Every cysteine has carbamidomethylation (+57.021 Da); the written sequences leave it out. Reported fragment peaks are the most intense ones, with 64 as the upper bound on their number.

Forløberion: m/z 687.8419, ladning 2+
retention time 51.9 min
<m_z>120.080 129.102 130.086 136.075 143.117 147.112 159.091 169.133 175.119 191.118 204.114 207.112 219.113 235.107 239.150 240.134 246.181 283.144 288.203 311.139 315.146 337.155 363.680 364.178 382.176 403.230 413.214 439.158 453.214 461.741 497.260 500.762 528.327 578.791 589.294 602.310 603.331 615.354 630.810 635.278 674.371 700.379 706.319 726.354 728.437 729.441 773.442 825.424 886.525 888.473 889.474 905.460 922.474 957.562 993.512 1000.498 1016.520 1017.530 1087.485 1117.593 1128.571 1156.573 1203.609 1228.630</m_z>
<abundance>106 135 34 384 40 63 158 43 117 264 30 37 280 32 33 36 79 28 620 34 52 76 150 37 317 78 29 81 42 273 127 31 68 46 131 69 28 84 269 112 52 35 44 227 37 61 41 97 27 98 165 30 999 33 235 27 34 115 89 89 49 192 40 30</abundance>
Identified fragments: 175.119 = y1, 288.203 = y2, 403.230 = y3, 589.294 = y5, 726.354 = y6, 363.680 = y6 2+, 825.424 = y7, 413.214 = y7 2+, 922.474 = y8, 461.741 = y8 2+, 993.512 = y9, 497.260 = y9 2+, 1156.573 = y10, 578.791 = y10 2+, 219.113 = b2, 382.176 = b3, 453.214 = b4, 1087.485 = b10, 191.118 = a2, 207.112 = internal-YA-CO, 235.107 = internal-YA, 283.144 = internal-FY-CO, 311.139 = internal-FY, 439.158 = internal-HADD, 635.278 = internal-PVHADD, 120.080 = Imm-F, 136.075 = Imm-Y
Likeliest peptide: AFYAPVHADDLR - 0.99
Mods: none
Formula: C63H91N17O18
Monoisotopic mass: 1373.6728 Da
Explained intensity: 68%
Cleavages seen: 9 of 11
Source protein: Solute carrier family 12 member 2 (SLC12A2, P55011)
Order not shown by the fragments: A1-F2, A8-D9
Probable second peptide in the scan: GIWQCLSPQKR, 2+, precursor 686.86. Ions: 528.327 = y4, 615.354 = y5, 728.437 = y6, 888.473 = y7

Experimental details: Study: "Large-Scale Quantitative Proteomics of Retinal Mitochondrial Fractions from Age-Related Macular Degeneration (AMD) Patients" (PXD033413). Taxon: Homo sapiens. The sample: material: retinal pigment epithelium, organelle-enriched fraction; clinical group: no AMD (Minnesota Grading System stage 1). Peptides were produced with trypsin as the protease. Mass spectrometer used: Orbitrap Fusion Lumos.